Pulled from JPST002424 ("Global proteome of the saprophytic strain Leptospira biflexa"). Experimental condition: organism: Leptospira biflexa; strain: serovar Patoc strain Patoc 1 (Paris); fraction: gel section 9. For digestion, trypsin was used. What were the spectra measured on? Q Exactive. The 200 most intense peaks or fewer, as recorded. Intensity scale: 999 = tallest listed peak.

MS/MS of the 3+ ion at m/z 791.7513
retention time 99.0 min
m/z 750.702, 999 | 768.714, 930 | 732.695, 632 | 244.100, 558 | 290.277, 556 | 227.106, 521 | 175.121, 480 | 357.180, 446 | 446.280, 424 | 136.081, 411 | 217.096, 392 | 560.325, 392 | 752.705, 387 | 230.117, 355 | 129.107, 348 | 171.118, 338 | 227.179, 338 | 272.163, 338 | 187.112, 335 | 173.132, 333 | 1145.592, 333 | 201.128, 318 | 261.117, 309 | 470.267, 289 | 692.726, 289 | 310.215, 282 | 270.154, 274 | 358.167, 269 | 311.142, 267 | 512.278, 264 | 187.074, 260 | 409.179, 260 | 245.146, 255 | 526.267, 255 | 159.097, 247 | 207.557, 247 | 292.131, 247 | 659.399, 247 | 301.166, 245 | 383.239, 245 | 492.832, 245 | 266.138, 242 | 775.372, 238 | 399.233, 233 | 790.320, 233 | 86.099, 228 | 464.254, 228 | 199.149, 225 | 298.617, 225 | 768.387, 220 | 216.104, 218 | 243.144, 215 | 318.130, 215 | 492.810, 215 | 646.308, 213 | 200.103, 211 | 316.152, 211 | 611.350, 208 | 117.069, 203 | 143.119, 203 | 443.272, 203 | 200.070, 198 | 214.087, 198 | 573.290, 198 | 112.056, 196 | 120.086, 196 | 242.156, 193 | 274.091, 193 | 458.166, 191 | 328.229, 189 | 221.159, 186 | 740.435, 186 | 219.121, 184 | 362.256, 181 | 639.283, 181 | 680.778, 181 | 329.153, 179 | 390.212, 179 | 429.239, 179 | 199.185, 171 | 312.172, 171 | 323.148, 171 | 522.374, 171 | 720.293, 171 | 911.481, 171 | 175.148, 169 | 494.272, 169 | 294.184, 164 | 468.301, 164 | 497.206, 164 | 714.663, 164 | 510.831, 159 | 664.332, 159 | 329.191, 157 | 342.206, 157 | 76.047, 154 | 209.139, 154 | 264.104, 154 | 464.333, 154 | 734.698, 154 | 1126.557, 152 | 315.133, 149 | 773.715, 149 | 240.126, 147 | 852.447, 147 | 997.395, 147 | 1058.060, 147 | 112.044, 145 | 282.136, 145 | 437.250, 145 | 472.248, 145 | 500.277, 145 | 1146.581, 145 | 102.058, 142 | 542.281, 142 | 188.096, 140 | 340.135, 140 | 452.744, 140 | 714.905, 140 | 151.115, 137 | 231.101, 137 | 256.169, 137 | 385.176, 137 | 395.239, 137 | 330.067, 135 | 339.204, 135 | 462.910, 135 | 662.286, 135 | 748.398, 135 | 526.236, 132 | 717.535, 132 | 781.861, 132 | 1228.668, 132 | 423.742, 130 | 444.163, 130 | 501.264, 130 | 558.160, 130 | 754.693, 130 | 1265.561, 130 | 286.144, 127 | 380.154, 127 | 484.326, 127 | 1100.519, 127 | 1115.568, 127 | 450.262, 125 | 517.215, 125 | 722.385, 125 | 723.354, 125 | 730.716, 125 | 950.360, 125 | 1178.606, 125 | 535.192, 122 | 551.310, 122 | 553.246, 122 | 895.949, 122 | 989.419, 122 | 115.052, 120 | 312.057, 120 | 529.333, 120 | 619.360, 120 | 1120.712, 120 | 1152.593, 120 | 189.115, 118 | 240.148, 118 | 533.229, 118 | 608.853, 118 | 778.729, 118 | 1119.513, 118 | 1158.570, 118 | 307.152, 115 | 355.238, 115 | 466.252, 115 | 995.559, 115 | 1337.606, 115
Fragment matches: 175.121 y1 +R, 446.280 y4 +SIA, 560.325 y5 +N, 659.399 y6 +V, 911.481 y8 +DH, 1145.592 y10 +SF, 573.290 y10^2+, 852.447 y15^2+, 895.949 y16^2+ +S, 171.118 b2 +LG, 242.156 b3 +A, 357.180 b4 +D, 470.267 b5 +I, 1228.668 b12, 342.206 y3-NH3, 429.239 y4-NH3, 272.163 y5-NH3^2+, 390.212 y7-NH3^2+, 1058.060 y19-NH3^2+, 143.119 a2, 329.191 a4, 86.099 Imm-L/I, 102.058 Imm-E, 120.086 Imm-F, 1146.581 y10 isotope
Sequence: LGADILSLSETQSFDHVNSIAR, high
Chemical formula: C102H165N29O36; Explained intensity: 17%; Cleavages seen: 12 of 21; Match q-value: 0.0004; Precursor neutral mass: 2372.232 Da; Residues the ladder does not order: L1-G2, L8-Q12, S13-F14, D15-H16, S19-A21